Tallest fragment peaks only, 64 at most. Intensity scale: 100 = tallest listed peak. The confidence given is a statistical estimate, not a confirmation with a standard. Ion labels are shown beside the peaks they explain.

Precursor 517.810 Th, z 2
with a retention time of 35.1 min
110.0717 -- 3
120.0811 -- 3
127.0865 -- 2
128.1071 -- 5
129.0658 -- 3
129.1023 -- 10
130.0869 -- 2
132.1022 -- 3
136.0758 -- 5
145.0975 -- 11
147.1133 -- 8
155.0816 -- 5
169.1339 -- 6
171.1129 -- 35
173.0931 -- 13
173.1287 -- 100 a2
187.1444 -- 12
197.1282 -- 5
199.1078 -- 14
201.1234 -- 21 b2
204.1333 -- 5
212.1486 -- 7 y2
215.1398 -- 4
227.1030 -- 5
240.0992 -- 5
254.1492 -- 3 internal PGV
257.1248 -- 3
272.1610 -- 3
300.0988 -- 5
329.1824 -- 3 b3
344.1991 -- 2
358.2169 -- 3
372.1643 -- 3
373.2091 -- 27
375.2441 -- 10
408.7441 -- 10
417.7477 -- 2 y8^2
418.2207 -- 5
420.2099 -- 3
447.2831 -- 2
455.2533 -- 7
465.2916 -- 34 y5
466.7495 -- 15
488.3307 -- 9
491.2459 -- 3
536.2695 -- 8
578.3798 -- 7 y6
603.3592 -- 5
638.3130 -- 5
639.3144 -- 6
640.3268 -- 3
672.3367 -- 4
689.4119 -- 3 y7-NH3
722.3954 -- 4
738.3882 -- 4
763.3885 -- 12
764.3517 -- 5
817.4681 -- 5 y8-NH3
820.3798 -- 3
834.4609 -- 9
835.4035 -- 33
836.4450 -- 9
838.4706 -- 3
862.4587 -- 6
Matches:
1. TVQQIPGVGK(+8.01), 0.98
Bonds covered: 5 of 9
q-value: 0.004
Protein match: Fanconi anemia core complex-associated protein 24 (FAAP24, Q9BTP7)
Protein positions: 162-171
Protein's organism: Homo sapiens

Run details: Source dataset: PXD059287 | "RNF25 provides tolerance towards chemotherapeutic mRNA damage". Sample from Homo sapiens. The study asks how cells tolerate RNA damage caused by the chemotherapeutic nucleoside analogue azacytidine, and identifies RNF25 as a resistance factor and GCN1/GCN2 as mediators of the integrated stress response. Triple-SILAC-labelled HAP1 cells of different genotypes (control AAVS, RNF25, GCN1 or GCN2 knockout) were treated with cytidine or azacytidine for 4 hours. Labels were pooled, and ubiquitylome (diGly) and phosphoproteome enrichments were analysed. Recorded for this sample: strain: HAP1; material: cells; dose: 5 µM; time: 4 hours; extract: diGly (ubiquitin remnant) peptide enrichment. Protein cleavage by trypsin. Mass spectrometer: Q Exactive Plus. Fragmentation method: HCD.